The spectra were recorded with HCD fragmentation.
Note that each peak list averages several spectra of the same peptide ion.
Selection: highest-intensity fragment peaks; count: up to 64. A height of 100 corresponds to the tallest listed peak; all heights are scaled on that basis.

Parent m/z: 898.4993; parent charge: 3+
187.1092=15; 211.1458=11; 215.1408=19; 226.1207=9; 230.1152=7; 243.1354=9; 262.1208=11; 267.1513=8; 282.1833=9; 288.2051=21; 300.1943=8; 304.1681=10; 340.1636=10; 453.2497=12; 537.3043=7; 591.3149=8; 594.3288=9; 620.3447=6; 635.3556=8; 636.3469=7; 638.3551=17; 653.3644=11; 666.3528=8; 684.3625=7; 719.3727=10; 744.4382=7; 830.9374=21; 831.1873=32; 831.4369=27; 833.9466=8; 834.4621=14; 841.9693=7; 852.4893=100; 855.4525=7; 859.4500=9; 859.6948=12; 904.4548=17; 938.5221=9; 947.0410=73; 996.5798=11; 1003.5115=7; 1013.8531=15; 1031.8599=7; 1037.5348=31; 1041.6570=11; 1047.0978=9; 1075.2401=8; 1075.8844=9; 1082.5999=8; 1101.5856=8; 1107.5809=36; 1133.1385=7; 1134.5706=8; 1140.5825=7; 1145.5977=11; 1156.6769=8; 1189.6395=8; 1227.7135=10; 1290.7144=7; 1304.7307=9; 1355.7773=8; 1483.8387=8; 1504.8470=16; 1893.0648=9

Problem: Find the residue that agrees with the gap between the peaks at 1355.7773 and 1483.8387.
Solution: They sit 128.0614 apart, and that matches glutamine (Q) (residue mass 128.0586).

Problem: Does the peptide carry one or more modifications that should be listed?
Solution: None to report.

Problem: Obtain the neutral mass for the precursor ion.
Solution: In daltons, 2692.476, from (m/z − 1.00728) × 3.

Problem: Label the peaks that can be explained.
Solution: 187.1092: b2, 282.1833: b3-H2O, 288.2051: y2, 300.1943: b3, 666.3528: int(PLAQQQ), 684.3625: b7-H2O, 744.4382: y6, 841.9693: y15++, 938.5221: y17-NH3++, 947.0410: y17++, 996.5798: y18++, 1041.6570: y9, 1047.0978: y19++, 1133.1385: y21++, 1156.6769: y10, 1227.7135: y11, 1355.7773: y12, 1483.8387: y13, 1893.0648: y17

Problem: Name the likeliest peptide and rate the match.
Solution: {"SVIETATVPLAQQQADALLNVKDLR": "secure"}

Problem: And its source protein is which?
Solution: Oligopeptide transport ATP-binding protein OppD (oppD, P76027), residues 2 to 26.

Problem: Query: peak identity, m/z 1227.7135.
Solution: The peak at m/z 1227.7135 belongs to y11, i.e. the last 11 residues (ADALLNVKDLR), charge 1+.

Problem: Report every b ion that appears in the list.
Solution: b2 and b3.

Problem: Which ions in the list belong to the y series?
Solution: y2, y6, y9, y10, y11, y12, y13, y15, y17, y18, y19 and y21.